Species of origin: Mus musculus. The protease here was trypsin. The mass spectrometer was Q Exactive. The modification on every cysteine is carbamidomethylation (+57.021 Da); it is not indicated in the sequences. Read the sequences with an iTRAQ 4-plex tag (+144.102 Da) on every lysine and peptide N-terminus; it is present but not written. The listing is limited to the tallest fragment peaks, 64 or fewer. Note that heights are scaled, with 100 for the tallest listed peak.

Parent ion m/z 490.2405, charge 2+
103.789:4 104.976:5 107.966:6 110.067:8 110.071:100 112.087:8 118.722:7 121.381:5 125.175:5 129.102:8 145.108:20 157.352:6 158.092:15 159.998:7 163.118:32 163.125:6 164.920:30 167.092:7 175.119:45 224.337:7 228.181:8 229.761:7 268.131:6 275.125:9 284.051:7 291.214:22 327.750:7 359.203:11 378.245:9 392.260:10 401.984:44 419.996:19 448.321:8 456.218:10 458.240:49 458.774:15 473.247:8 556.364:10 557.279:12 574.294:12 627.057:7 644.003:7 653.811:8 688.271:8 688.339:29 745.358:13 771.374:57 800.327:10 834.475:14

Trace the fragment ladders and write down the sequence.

The precursor's neutral mass is 978.466 Da, given m/z 490.2405 and charge 2+.

The y series is read from the C-terminus and starts from water plus a proton (19.018):
y1 175.119: +156.101 = R
y3 359.203: +184.084 = a mass that would fit P + S
y4 473.247: +114.044 = N
y5 574.294: +101.047 = T
y6 688.339: +114.045 = N
The whole peptide (MH+) lies 291.13 above the last y ion, matching M(+15.99) with the terminal +144.10

Combined: M[+15.9949]NTN[gap 184.084]R. These steps give only the mass of each gap.

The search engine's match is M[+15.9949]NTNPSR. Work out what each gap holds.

- PS: calculated 184.085, observed 184.084
Peptide mass: 978.467 Da (calculated).

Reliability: secure
Interpreted peaks: 175.119: y1; 359.203: y3; 473.247: y4; 574.294: y5; 688.339: y6; 158.092: y1-NH3; 456.218: y4-NH3; 557.279: b4-CH4SO; 458.240: p-CH4SO++; 112.087: imm. R-NH3; 145.108: intact tag